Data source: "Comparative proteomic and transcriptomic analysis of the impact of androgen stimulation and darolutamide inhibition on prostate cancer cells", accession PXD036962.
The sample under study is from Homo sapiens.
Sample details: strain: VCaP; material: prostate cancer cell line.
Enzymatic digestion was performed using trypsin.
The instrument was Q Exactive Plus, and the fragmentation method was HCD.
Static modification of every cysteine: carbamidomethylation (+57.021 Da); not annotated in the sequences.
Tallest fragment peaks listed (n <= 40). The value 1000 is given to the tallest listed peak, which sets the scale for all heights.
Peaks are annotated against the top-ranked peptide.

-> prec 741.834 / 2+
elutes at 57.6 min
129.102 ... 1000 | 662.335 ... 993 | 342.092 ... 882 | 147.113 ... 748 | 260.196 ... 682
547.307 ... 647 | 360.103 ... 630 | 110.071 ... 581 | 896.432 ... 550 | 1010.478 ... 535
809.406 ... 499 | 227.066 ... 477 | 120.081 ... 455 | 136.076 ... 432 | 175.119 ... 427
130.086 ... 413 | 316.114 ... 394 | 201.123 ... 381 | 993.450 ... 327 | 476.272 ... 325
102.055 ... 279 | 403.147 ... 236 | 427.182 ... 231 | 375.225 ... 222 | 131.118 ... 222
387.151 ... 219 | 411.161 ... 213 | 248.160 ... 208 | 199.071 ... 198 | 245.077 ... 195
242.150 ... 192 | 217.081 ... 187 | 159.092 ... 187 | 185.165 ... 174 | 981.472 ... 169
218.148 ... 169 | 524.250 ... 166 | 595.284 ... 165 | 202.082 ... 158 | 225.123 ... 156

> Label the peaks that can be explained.
102.06 -> a1, 120.08 -> immonium F, 129.10 -> y1-H2O, 130.09 -> y1-NH3, 147.11 -> y1, 202.08 -> internal-NS, 217.08 -> a2, 227.07 -> b2-H2O, 245.08 -> b2, 260.20 -> y2, 342.09 -> b3-H2O, 360.10 -> b3, 375.23 -> y3, 403.15 -> internal-N[+0.9840]ATD, 476.27 -> y4, 547.31 -> y5, 662.34 -> y6, 809.41 -> y7, 896.43 -> y8, 993.45 -> y9-NH3, 1010.48 -> y9

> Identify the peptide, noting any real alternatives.
- EDDLNSFN[+0.9840]ATDLK, probability 99%